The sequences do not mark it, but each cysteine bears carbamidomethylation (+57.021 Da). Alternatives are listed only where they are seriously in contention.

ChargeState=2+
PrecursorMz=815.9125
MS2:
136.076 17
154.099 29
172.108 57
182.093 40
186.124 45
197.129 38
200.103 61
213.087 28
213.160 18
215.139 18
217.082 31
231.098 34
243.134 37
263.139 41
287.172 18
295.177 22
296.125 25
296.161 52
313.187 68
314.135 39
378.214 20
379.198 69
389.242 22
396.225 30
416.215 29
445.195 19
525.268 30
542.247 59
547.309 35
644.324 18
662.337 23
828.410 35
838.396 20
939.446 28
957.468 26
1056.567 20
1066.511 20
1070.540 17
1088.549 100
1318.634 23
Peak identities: y3 +KEL = 389.242; y5 +TG = 547.309; y6 +D = 662.337; y10 = 1088.549; y12 +TE = 1318.634; b2 +QA = 200.103; b3 +L = 313.187; y2-H2O = 243.134; y6-H2O = 644.324; y10-H2O = 1070.540; b2-H2O = 182.093; b3-H2O = 295.177; b3-NH3 = 296.161; b4-H2O = 396.225; b5-H2O = 525.268; b8-H2O = 838.396; b10-H2O = 1066.511; a2 = 172.108; internal-GK = 186.124; internal-LT-H2O = 197.129; internal-TE-H2O = 213.087; internal-LT = 215.139; internal-SE = 217.082; internal-TE = 231.098; internal-TGK = 287.172; internal-EPS-H2O = 296.125; internal-EPS = 314.135; internal-TGKE = 416.215; internal-SELD = 445.195; internal-PSELD = 542.247
Assignment: QALTEPSELDTGKEL
P(correct): 90%
Competing matches: nothing close
Modified residues: none
Theoretical neutral mass: 1629.8097 Da
Share of listed intensity explained: 78%
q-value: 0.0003
Protein match: Heat shock protein 90 (hsp-90, Q18688)
Organism: Caenorhabditis elegans
Order not fixed by the main ion series: Q1-A2, T4-E5, P6-L9, T11-G12, K13-L15

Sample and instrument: The origin of the sample is Caenorhabditis elegans. Proteolysis was carried out with chymotrypsin.